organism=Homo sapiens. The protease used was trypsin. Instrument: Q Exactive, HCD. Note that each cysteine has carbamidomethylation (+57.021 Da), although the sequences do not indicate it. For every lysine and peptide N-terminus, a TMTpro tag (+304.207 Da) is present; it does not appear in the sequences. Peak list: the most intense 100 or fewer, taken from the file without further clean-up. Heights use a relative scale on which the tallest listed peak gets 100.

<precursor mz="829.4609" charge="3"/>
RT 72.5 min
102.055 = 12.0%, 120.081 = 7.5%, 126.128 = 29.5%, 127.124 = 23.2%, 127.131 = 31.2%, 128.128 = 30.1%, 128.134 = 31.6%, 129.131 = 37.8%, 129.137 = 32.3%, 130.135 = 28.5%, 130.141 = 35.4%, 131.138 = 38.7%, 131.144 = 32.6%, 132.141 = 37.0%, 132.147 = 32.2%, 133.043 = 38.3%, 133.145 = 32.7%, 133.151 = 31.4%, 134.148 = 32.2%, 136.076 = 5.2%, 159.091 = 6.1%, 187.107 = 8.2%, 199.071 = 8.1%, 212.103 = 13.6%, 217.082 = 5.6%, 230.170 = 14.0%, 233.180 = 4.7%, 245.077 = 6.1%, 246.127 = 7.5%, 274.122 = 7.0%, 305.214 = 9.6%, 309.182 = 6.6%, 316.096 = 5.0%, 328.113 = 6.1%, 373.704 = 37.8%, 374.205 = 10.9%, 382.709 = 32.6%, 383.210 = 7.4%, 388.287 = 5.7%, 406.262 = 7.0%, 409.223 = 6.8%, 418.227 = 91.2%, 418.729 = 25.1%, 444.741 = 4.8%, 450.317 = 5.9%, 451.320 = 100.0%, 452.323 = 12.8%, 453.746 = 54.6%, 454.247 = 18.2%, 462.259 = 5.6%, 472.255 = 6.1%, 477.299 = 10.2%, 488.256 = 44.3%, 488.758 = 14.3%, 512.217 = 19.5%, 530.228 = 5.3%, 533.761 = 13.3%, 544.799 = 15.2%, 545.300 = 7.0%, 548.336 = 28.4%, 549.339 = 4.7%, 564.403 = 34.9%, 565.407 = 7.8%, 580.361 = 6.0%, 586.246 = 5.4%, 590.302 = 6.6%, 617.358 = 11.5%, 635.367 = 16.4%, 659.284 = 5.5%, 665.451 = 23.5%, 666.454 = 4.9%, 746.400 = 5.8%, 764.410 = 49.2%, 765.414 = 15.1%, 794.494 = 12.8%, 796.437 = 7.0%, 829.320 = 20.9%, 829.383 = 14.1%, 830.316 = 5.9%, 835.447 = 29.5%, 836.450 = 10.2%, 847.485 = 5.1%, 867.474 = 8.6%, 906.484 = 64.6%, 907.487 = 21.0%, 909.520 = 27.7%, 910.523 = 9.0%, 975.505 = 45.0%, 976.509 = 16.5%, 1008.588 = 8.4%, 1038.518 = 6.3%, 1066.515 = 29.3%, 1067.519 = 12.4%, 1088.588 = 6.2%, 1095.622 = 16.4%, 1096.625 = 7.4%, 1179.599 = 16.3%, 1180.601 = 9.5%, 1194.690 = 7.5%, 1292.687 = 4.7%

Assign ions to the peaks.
[(451.320, "y1+ +K"), (564.403, "y2+ +I"), (665.451, "y3+ +T"), (794.494, "y4+ +E"), (909.520, "y5+ +D"), (1008.588, "y6+ +V"), (1095.622, "y7+ +S"), (1194.690, "y8+ +V"), (406.262, "b1+ +T"), (477.299, "b2+ +A"), (548.336, "b3+ +A"), (635.367, "b4+ +S"), (764.410, "b5+ +E"), (835.447, "b6+ +A"), (906.484, "b7+ +A"), (1066.515, "b8+ +C"), (1179.599, "b9+ +L"), (1292.687, "b10+ +I"), (617.358, "b4-H2O+"), (746.400, "b5-H2O+"), (1038.518, "a8+"), (187.107, "int. VS"), (199.071, "int. SE-H2O"), (217.082, "int. SE"), (245.077, "int. DE"), (246.127, "int. CL-CO"), (274.122, "int. CL"), (102.055, "imm. E"), (133.043, "imm. C(cam)"), (305.214, "intact tag"), (126.128, "reporter ion"), (127.124, "reporter ion"), (127.131, "reporter ion"), (128.128, "reporter ion"), (128.134, "reporter ion"), (129.131, "reporter ion"), (129.137, "reporter ion"), (130.135, "reporter ion"), (130.141, "reporter ion"), (131.138, "reporter ion"), (131.144, "reporter ion"), (132.141, "reporter ion"), (132.147, "reporter ion"), (133.145, "reporter ion"), (133.151, "reporter ion"), (134.148, "reporter ion"), (452.323, "y1+ iso1"), (549.339, "b3+ iso1"), (565.407, "y2+ iso1"), (666.454, "y3+ iso1"), (765.414, "b5+ iso1"), (836.450, "b6+ iso1"), (907.487, "b7+ iso1"), (910.523, "y5+ iso1"), (1067.519, "b8+ iso1"), (1096.625, "y7+ iso1"), (1180.601, "b9+ iso1")]

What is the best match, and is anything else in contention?
TAASEAACLIVSVDETIK
Probability correct: 0.99

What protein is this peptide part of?
T-complex protein 1 subunit eta (CCT7, Q99832), residues 504 to 521.

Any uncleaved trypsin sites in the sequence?
Zero missed sites.

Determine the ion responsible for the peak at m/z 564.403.
Ion: y2+. m/z: 564.403. Corresponds to the last 2 residues (IK), charge 1+.